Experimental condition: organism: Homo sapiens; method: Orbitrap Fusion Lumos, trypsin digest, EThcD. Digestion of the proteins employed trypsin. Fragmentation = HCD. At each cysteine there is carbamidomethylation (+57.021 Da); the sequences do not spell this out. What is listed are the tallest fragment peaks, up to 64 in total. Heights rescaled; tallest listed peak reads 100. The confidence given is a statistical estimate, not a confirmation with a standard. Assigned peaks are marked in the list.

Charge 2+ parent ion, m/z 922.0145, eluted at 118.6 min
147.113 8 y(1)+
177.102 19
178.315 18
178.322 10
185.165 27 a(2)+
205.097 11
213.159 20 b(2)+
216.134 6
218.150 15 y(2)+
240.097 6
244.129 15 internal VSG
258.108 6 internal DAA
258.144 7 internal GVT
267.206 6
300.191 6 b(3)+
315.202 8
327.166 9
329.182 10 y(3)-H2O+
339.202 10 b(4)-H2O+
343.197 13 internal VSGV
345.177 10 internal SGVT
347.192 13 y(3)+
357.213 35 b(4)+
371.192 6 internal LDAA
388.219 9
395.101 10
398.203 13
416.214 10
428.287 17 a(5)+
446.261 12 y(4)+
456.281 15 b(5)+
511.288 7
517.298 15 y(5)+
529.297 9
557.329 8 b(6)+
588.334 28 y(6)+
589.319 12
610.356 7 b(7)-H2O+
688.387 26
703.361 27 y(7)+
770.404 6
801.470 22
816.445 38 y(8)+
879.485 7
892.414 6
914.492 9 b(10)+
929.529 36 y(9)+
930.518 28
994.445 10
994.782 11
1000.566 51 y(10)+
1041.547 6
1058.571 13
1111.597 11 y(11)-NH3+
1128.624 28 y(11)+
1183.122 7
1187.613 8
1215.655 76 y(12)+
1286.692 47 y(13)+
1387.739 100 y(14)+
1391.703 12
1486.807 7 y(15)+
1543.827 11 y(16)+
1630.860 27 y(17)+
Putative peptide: IVSGVTASQALLDAAVEAK (0.99)
Modifications: none
Calculated mass: 1842.0098 Da
Error: +2.5 ppm
Bond coverage: 17 of 18
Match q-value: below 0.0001
Neutral mass: 1842.014 Da
Order not fixed by the main ion series: I1-V2